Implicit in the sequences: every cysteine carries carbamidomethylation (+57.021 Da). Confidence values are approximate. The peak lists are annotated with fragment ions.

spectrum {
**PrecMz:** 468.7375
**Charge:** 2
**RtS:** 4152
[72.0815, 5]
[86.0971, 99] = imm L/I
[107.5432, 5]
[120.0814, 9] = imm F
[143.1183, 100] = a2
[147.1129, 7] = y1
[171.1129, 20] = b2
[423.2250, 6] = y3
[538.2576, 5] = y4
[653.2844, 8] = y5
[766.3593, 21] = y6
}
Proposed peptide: GLLDDFEK
Estimated confidence: high
Modifications: none
Calculated mass: 935.4600 Da
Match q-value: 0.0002
Neutral mass: 935.460 Da
Residues the ladder does not order: G1-L2, F6-E7

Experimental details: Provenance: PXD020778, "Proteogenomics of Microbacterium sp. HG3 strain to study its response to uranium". Organism of origin: Microbacterium sp. Proteins were subjected to digestion with trypsin. The instrument used was Q Exactive HF.